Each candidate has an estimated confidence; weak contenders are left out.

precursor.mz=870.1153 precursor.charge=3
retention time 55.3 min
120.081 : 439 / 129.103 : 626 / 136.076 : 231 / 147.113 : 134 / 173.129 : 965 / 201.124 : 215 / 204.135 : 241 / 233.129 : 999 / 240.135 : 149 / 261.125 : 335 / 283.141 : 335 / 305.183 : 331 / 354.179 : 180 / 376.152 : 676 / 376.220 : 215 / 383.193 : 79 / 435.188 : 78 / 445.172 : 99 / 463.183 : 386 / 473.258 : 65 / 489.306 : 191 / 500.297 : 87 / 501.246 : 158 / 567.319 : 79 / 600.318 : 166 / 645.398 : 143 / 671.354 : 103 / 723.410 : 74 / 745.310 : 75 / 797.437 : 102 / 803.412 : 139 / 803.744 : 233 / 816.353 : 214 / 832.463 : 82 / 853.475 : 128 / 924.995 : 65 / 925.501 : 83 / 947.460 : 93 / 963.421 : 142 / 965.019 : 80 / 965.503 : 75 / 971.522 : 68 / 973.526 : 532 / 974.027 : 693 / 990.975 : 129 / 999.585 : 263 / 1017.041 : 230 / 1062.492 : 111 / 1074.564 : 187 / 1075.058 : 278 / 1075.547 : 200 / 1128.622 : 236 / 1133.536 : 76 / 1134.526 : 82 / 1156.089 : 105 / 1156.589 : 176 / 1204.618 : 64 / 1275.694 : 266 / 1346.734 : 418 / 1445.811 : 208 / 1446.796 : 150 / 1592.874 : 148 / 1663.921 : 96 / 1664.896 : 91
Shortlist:
#1 SLPYDSPGQAFVAFEKPEGVLATGK (prob. 99%)
Chemical formula: C120H182N28O37; Theoretical neutral mass: 2607.3221 Da; Error: +0.8 ppm; Bonds covered: 19 of 24; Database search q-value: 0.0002; Protein match: Coatomer subunit gamma (LOC123046162, A0A3B5XY59); Residues whose order the peaks leave open: S1-L2, G8-Q9, K16-E18, G19-V20
What each peak is: 147.113 -> y1, 204.135 -> y2, 305.183 -> y3, 376.220 -> y4, 489.306 -> y5, 645.398 -> y7, 999.585 -> y10, 500.297 -> y10^2, 1128.622 -> y11, 1275.694 -> y12, 1346.734 -> y13, 1445.811 -> y14, 723.410 -> y14^2, 1592.874 -> y15, 1663.921 -> y16, 832.463 -> y16^2, 924.995 -> y18^2, 973.526 -> y19^2, 1017.041 -> y20^2, 1074.564 -> y21^2, 1156.089 -> y22^2, 1204.618 -> y23^2, 803.412 -> y23^3, 201.124 -> b2, 129.103 -> y1-H2O, 853.475 -> y9-H2O, 965.019 -> y19-NH3^2, 173.129 -> a2, 233.129 -> int(PY-CO), 261.125 -> int(PY), 283.141 -> int(PGQ), 354.179 -> int(PGQA), 376.152 -> int(PYD), 383.193 -> int(PEGV), 463.183 -> int(PYDS), 501.246 -> int(PGQAF), 567.319 -> int(PEGVLA), 600.318 -> int(PGQAFV), 120.081 -> F immonium, 136.076 -> Y immonium, 803.744 -> y23^3 M+1, 925.501 -> y18^2 M+1, 974.027 -> y19^2 M+1, 1075.058 -> y21^2 M+1, 1156.589 -> y22^2 M+1

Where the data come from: Sample source (organism): Triticum aestivum. Conditions of this sample: material: protoplasts; genotype: transient expression of TaSGT1-GFP; treatment: bait TaSGT1-GFP; time: 16 h after transfection; extract: immunoprecipitation eluate. Digested with trypsin. Dissociation method: HCD.